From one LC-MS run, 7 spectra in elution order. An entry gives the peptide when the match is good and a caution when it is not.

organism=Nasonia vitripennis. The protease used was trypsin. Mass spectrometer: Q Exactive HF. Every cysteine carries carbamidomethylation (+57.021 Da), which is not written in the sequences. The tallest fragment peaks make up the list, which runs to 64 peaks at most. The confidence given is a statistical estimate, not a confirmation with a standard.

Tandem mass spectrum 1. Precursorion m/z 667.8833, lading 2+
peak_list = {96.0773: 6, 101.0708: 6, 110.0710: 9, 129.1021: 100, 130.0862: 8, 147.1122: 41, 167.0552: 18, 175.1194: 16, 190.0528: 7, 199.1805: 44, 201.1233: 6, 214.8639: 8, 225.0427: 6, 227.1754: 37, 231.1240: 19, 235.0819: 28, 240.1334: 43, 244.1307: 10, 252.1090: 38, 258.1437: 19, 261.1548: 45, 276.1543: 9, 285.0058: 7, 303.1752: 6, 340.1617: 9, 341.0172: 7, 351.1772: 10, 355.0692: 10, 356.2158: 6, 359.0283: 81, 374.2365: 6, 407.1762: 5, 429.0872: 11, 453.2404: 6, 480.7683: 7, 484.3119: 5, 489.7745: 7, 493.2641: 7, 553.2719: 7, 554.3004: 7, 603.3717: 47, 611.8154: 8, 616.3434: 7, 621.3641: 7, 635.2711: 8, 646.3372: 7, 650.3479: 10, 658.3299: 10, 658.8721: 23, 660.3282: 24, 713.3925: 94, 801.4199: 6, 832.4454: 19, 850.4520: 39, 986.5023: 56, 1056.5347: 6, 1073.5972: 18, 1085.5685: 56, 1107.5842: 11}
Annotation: y1-H2O at 129.1021 | y6 at 713.3925 | y2 at 261.1548 | a2 at 199.1805 | internal EK-H2O at 240.1334 | y1 at 147.1122 | y7 at 850.4520 | b2 at 227.1754 | parent-NH3++ at 658.8721 | internal EK at 258.1437 | b9 at 1073.5972 | y9 at 1107.5842 | y2-NH3 at 244.1307 | internal PNQ at 340.1617 | Imm-H at 110.0710 | y1-NH3 at 130.0862 | y9++ at 554.3004 | y5 at 616.3434 | y8++ at 489.7745 | b5 at 621.3641 | b8++ at 480.7683 | Imm-Q at 101.0708 | b3 at 356.2158 | internal PNQI at 453.2404 | y3 at 374.2365 | b4 at 484.3119
First choice: LLEKHPNQINK as its M+1 isotope
Estimated probability: 0.99
Alternative assignments: nothing close
Share of listed intensity explained: 52%; Protein match: Large ribosomal subunit protein mL62 (A0A7M7QW78); Protein's organism: Nasonia vitripennis; Residues whose order the peaks leave open: N7-Q8

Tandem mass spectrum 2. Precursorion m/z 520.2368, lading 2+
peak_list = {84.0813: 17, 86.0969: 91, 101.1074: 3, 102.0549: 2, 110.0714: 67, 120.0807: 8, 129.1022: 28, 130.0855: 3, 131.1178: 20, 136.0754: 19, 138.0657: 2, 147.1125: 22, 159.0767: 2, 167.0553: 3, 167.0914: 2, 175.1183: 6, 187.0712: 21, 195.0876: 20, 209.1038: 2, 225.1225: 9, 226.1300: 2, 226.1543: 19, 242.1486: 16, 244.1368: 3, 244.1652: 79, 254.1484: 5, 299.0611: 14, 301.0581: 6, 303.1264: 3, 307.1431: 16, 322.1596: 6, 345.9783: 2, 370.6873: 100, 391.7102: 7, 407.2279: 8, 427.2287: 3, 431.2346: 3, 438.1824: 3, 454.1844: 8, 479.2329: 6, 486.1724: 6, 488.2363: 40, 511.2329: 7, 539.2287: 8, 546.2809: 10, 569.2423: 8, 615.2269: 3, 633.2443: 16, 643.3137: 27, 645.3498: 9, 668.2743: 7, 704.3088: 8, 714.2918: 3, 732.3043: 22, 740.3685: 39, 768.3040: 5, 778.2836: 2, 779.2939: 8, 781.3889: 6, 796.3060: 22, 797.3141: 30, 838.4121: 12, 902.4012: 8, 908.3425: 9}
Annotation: Imm-L/I at 86.0969 | y6 at 797.3141 | y1-H2O at 129.1022 | y1 at 147.1125 | Imm-K-NH3 at 84.0813 | y2 at 307.1431 | b2 at 242.1486 | y7-NH3 at 908.3425 | b2-NH3 at 225.1225 | y7-H2O++ at 454.1844 | y4 at 539.2287 | y6-H2O at 779.2939 | y5 at 668.2743 | y1-NH3 at 130.0855 | y3 at 438.1824 | Imm-K at 101.1074 | Imm-E at 102.0549
First choice: LQEETMCK as its M+1 isotope
Estimated probability: 0.99
Alternative assignments: nothing close
Share of listed intensity explained: 29%; Residues whose order the peaks leave open: L1-Q2

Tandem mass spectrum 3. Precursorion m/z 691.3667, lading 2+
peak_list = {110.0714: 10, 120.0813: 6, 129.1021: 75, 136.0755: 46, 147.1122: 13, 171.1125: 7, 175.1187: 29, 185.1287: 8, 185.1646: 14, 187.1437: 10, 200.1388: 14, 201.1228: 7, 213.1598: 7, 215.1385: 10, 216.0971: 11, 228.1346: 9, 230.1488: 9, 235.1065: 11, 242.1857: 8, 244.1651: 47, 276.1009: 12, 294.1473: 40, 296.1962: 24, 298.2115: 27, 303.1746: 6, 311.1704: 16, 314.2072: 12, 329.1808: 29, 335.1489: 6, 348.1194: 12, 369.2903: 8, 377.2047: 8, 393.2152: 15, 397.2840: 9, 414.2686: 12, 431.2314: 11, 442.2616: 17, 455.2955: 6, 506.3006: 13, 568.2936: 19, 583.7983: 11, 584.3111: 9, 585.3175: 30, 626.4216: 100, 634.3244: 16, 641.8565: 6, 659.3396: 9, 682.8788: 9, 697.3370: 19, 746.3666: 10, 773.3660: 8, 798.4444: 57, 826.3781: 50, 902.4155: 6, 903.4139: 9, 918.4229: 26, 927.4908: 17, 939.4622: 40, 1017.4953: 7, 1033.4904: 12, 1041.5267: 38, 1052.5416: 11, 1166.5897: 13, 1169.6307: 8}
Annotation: y6 at 826.3781 | y7 at 939.4622 | y1 at 175.1187 | b3 at 329.1808 | y5 at 697.3370 | y4 at 568.2936 | b4 at 442.2616 | y10++ at 634.3244 | b3-H2O at 311.1704 | y9 at 1166.5897 | a4 at 414.2686 | y9++ at 583.7983 | y8 at 1052.5416 | y3 at 431.2314 | b2 at 215.1385 | a2 at 187.1437 | Imm-H at 110.0714 | y2 at 303.1746
First choice: ITNLIEEHQQR as its M+1 isotope
Estimated probability: 0.99
Alternative assignments: nothing close
Share of listed intensity explained: 28%; Residues whose order the peaks leave open: none

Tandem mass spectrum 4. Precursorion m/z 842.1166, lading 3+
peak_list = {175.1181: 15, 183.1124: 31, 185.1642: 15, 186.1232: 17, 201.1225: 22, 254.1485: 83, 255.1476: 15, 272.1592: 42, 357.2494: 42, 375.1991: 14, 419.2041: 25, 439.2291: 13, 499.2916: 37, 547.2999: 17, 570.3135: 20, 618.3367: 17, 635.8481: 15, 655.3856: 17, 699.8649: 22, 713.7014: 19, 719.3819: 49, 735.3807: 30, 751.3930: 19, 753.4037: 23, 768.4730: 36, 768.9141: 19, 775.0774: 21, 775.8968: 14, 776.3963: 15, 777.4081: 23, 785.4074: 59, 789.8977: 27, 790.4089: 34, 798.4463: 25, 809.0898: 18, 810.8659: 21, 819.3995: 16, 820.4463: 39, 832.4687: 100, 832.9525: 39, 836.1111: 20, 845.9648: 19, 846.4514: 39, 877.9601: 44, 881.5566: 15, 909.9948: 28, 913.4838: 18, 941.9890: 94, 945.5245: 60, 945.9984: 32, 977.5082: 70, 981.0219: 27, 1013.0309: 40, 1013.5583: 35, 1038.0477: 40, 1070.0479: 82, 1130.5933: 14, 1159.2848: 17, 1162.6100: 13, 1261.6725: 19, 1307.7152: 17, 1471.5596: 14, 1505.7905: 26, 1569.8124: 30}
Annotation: y7 at 832.4687 | y18++ at 941.9890 | b3-H2O at 254.1485 | y21++ at 1070.0479 | y19++ at 977.5082 | y14++ at 785.4074 | y6 at 719.3819 | y16++ at 877.9601 | b3 at 272.1592 | y21-CH4SO++ at 1038.0477 | y20++ at 1013.0309 | parent-CH4SO+++ at 820.4463 | y7-CH4SO at 768.4730 | b2-H2O at 183.1124 | y14 at 1569.8124 | y18-CH4SO++ at 909.9948 | b17++ at 789.8977 | y20-CH4SO++ at 981.0219 | y3 at 419.2041 | y14-CH4SO++ at 753.4037 | b2 at 201.1225 | y23+++ at 775.0774 | parent-NH3+++ at 836.1111 | y22+++ at 751.3930 | y16-CH4SO++ at 845.9648 | y17++ at 913.4838 | y5 at 618.3367 | y4 at 547.2999 | internal GK at 186.1232 | y6-CH4SO at 655.3856 | y1 at 175.1181 | y8-CH4SO at 881.5566 | y11++ at 635.8481 | y14-H2O++ at 776.3963 | internal TSHI at 439.2291
First choice: VTAINAAGAGKPSDTSHIITAKPM[+15.9949]R as its M+1 isotope
Estimated probability: 0.98
Alternative assignments: nothing close
Share of listed intensity explained: 63%; Residues whose order the peaks leave open: V1-T2, G10-K11, P12-D14, T15-H17, P23-M24

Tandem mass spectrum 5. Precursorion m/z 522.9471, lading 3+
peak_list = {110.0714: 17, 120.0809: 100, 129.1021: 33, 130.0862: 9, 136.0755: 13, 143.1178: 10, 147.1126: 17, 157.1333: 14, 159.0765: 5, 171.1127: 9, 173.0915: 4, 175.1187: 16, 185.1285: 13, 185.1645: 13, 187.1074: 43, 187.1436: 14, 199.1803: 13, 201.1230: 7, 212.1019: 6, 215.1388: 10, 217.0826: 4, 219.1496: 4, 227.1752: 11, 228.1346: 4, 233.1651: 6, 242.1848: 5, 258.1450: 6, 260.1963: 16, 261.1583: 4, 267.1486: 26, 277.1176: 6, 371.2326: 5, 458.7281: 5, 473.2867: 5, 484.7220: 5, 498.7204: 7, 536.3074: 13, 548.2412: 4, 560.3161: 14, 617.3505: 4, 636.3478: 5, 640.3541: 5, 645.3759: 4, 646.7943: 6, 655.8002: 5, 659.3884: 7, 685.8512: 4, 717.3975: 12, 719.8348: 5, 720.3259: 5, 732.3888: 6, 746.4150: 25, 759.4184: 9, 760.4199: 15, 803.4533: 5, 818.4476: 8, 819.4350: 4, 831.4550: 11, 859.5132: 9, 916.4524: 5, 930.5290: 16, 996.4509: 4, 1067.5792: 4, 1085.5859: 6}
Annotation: Imm-F at 120.0809 | y2 at 187.1074 | a2 at 267.1486 | y3 at 258.1450 | y12++ at 636.3478
First choice: FFSELKLEGEKAPA as its M+1 isotope
Estimated probability: 0.40
Alternative assignments: nothing close

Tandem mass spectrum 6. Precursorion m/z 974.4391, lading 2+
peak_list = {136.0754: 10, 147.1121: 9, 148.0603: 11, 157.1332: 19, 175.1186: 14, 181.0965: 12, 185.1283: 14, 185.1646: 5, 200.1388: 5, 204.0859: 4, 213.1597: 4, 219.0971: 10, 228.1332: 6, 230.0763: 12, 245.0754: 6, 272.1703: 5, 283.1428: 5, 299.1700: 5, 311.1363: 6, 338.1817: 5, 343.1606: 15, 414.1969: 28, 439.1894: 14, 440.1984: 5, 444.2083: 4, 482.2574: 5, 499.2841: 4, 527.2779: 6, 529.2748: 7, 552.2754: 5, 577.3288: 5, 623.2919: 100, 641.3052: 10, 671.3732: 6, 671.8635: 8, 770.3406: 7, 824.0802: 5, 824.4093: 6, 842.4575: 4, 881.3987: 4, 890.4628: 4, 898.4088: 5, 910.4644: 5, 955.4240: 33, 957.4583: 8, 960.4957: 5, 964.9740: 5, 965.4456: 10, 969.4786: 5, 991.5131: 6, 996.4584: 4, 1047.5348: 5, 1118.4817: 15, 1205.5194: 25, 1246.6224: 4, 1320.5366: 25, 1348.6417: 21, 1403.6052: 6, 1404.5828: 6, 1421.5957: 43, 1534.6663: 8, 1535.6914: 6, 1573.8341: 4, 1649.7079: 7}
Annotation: y4-H2O at 623.2919 | y11 at 1421.5957 | y7 at 955.4240 | b4 at 414.1969 | y10 at 1320.5366 | y9 at 1205.5194 | a2 at 157.1332 | y8 at 1118.4817 | internal IND at 343.1606 | y1 at 175.1186 | b2 at 185.1283 | internal ND at 230.0763 | Imm-Y at 136.0754 | y4 at 641.3052 | parent-H2O++ at 965.4456 | y12 at 1534.6663 | y5 at 770.3406 | y13 at 1649.7079 | internal IN at 228.1332 | b5 at 527.2779 | y11-NH3 at 1404.5828 | b3 at 299.1700 | internal IN-CO at 200.1388 | y6 at 898.4088 | y2 at 338.1817 | a5 at 499.2841 | internal NDLT at 444.2083
First choice: AINDLTDSYGQEW[+15.9949]TYR
Estimated probability: 0.75
Alternative assignments: nothing close

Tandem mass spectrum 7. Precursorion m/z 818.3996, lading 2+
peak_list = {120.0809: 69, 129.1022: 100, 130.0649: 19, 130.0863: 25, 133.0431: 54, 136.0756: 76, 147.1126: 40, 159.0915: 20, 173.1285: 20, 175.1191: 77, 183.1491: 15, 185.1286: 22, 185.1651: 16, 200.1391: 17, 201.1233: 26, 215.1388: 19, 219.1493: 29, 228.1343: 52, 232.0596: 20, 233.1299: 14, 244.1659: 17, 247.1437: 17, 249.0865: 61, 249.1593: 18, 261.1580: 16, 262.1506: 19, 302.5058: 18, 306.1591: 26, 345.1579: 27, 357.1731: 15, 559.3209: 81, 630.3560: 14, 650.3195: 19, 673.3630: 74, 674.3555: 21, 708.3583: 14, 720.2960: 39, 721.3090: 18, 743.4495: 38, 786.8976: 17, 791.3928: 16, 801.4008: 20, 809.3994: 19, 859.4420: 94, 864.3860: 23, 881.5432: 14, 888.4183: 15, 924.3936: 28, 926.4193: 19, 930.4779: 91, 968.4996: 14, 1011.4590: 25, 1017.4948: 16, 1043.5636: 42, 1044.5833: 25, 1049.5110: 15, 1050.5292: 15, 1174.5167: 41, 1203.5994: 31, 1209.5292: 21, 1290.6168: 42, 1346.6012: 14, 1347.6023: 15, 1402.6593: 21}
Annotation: y7 at 859.4420 | y8 at 930.4779 | y5 at 559.3209 | y1 at 175.1191 | y6 at 673.3630 | Imm-C(cam) at 133.0431 | y11 at 1290.6168 | y9 at 1043.5636 | y10 at 1203.5994 | b3 at 345.1579 | b2 at 185.1286 | Imm-W at 159.0915 | y2 at 262.1506
First choice: LACSCLAWNPSLSR as its M+1 isotope
Estimated probability: 0.99
Alternative assignments: nothing close
Share of listed intensity explained: 34%; Residues whose order the peaks leave open: L1-A2, P10-L12